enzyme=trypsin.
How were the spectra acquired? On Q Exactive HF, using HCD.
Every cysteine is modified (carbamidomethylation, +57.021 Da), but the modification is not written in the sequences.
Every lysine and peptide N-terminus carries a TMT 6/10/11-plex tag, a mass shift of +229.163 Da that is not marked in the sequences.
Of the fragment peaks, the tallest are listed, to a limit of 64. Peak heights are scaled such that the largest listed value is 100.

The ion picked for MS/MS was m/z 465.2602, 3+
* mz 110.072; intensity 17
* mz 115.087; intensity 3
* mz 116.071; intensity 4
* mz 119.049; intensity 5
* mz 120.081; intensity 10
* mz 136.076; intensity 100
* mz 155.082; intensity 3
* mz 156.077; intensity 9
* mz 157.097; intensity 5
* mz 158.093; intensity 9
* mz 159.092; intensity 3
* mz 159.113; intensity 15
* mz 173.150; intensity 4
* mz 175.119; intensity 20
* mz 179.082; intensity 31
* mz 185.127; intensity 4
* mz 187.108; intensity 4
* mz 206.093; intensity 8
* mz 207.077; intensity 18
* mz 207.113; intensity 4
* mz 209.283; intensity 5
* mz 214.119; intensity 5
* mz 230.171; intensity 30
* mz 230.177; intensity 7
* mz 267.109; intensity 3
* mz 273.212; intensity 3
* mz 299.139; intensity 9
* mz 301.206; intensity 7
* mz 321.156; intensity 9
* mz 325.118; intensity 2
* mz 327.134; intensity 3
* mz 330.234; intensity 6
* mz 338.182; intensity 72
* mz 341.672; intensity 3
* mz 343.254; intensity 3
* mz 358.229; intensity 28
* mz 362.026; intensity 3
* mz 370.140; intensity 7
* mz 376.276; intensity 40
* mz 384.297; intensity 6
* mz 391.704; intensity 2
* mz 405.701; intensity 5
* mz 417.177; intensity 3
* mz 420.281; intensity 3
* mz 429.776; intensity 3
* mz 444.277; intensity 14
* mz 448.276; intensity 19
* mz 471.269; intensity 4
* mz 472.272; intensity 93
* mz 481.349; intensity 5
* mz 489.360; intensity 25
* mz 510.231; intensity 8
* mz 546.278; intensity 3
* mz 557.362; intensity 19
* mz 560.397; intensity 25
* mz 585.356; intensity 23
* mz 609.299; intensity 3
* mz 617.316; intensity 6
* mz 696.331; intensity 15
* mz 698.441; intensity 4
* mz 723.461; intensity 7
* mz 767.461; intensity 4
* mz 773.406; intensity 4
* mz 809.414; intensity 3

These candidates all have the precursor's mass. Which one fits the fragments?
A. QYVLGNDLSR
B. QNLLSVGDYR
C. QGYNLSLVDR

B = QNLLSVGDYR. In terms of matched b and y ions, the counts are 2 for A, 10 for B and 2 for C.

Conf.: 0.99
Fragment assignments:
136.076  Imm-Y
157.097  int. VG
158.093  y1-NH3
159.113  int. SV-CO
175.119  y1
187.108  int. SV
230.171  intact tag
321.156  y2-NH3
330.234  a1
338.182  y2
358.229  b1
444.277  a2
472.272  b2
510.231  y4
557.362  a3
585.356  b3
609.299  y5
696.331  y6
698.441  b4
767.461  b5-H2O
809.414  y7